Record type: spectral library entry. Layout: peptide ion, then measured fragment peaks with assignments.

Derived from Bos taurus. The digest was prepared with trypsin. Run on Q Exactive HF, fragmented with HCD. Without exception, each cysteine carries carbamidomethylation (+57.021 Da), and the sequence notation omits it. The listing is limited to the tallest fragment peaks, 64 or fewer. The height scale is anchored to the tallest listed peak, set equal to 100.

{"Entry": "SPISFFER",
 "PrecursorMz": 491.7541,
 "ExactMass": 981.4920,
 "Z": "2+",
 "data": [[141.102, 5], [143.118, 6], [147.112, 5], [156.101, 2], [157.097, 18, "a2"], [171.113, 3], [175.119, 14, "y1"], [175.135, 2], [183.112, 12], [183.149, 45], [185.092, 13, "b2"], [186.224, 2], [191.118, 2], [199.180, 8], [201.123, 100], [211.144, 26], [216.875, 19], [218.149, 6], [227.175, 7], [228.135, 3], [229.118, 16], [235.109, 3], [280.166, 3, "b3-H2O"], [282.180, 2], [287.137, 2, "y2-NH3"], [298.176, 4, "b3"], [304.100, 5], [310.209, 4], [317.218, 7], [322.554, 2], [324.228, 5], [326.169, 2], [332.941, 2], [343.161, 6], [377.228, 4], [381.251, 3], [397.210, 2], [406.217, 2], [416.256, 2], [433.063, 2], [438.272, 4], [451.231, 4, "y3"], [472.278, 8], [509.340, 4], [527.358, 18], [537.341, 6], [543.310, 3], [544.319, 5], [580.384, 2], [598.299, 9, "y4"], [642.359, 8], [657.405, 7], [658.407, 11], [685.330, 42, "y5"], [697.462, 5], [753.448, 4], [754.483, 38], [770.485, 7], [771.490, 22], [798.418, 16, "y6"], [884.574, 10]]}
Assignment confidence: 0.99

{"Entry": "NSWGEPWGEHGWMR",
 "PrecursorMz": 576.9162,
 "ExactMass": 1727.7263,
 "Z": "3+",
 "data": [[147.113, 48], [155.082, 75], [157.060, 12], [159.091, 48, "imm W"], [166.086, 16], [170.060, 8], [174.087, 20, "a2"], [175.118, 11, "y1"], [185.092, 12], [199.180, 8], [202.082, 14, "b2"], [209.103, 8], [212.103, 41], [213.087, 11], [216.215, 23], [216.239, 27], [217.082, 8], [237.124, 8], [238.119, 8], [240.134, 11], [246.122, 8], [257.162, 8], [260.197, 22], [268.127, 13], [269.126, 8], [284.138, 10], [285.155, 13], [295.140, 24], [304.110, 16], [304.162, 13], [313.151, 25], [331.234, 20], [346.209, 8], [355.069, 13], [356.170, 15], [368.192, 11], [382.171, 12], [388.160, 10, "b3"], [405.201, 7], [455.212, 8], [478.305, 26], [508.263, 10], [514.299, 50], [520.285, 8], [539.782, 11], [548.789, 19], [549.266, 17, "y4"], [559.288, 20], [568.291, 27], [607.346, 18], [625.329, 15], [671.293, 9, "y11^2"], [672.331, 14], [686.314, 19, "y5"], [754.414, 39], [755.434, 19], [841.446, 92], [872.381, 27, "y7"], [902.503, 15], [942.493, 24], [981.498, 15], [999.515, 100], [1058.450, 11, "y8"], [1155.513, 13, "y9"]]}
Assignment confidence: 0.99

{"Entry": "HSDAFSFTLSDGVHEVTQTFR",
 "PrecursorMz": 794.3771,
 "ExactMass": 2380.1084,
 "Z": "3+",
 "data": [[147.113, 13], [175.119, 39, "y1"], [176.795, 12], [184.108, 15], [185.129, 17], [187.144, 16, "internal TL-CO"], [201.087, 38], [201.124, 15, "internal LS"], [204.135, 13], [215.140, 12, "internal TL"], [225.098, 100, "b2"], [228.134, 40], [231.112, 14, "internal FT-H2O"], [246.156, 23], [249.124, 24, "internal FT"], [259.097, 14], [267.107, 12, "internal HE"], [304.113, 58], [314.171, 12], [340.126, 28, "b3"], [411.166, 21, "b4"], [460.285, 23], [509.266, 46, "y8^2"], [514.759, 26], [515.258, 29], [527.282, 15], [551.301, 13, "y4"], [558.229, 18, "b5"], [587.308, 28, "y10^2"], [588.341, 14], [645.257, 13, "b6"], [652.342, 38, "y5"], [660.338, 14], [692.788, 12], [735.416, 29], [737.364, 14], [742.328, 13, "b14-H2O^2"], [751.418, 50, "y6"], [777.382, 12], [783.028, 14], [785.497, 17], [788.374, 22, "parent-H2O^3"], [796.818, 12], [806.449, 38], [868.920, 13, "y15^2"], [880.452, 67, "y7"], [903.451, 11, "y16-H2O^2"], [905.485, 15], [934.505, 32], [1017.507, 67, "y8"], [1028.526, 14], [1045.529, 14], [1063.556, 94], [1079.517, 12], [1122.549, 27, "y20^2"], [1162.621, 24], [1173.589, 26, "y10"], [1208.510, 27, "b11"], [1276.655, 37], [1288.613, 22, "y11"], [1364.588, 16, "b13"], [1375.660, 29, "y12"], [1488.739, 16, "y13"], [2130.846, 12]]}
Assignment confidence: 0.99